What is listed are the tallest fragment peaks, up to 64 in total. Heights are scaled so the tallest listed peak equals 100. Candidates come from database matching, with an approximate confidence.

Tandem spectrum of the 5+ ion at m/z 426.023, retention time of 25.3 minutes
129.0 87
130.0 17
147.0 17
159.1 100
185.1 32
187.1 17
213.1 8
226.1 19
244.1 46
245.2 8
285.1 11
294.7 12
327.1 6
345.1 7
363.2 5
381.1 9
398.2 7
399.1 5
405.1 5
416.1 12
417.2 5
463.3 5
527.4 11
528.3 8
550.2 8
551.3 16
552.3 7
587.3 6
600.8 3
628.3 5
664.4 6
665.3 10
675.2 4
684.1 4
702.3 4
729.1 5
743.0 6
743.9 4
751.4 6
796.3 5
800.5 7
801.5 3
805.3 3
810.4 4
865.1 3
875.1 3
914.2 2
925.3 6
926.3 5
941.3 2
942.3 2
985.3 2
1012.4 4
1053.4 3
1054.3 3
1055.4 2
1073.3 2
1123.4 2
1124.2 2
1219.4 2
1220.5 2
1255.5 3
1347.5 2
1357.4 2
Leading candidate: SVLVKDTQAMKEMHFHPK
Match probability: 0.99
Close rivals: -
Theoretical neutral mass: 2125.0813 Da; Cleavages seen: 10 of 17; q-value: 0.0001; Measured neutral mass: 2125.079 Da
Matched peaks: 147.0 -> y1; 244.1 -> y2; 381.1 -> y3; 665.3 -> y5; 796.3 -> y6; 925.3 -> y7; 1053.4 -> y8; 1255.5 -> y10; 743.0 -> y12^2+; 187.1 -> b2; 129.0 -> y1-H2O; 226.1 -> y2-H2O; 363.2 -> y3-H2O; 159.1 -> a2; 527.4 -> y8^2+ or b5

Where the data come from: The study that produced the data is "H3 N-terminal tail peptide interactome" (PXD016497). Sample source (organism): Xenopus laevis. Proteins were proteolysed with trypsin. These are HCD spectra acquired on Orbitrap Fusion. Fragment m/z values are accurate only to about 0.5.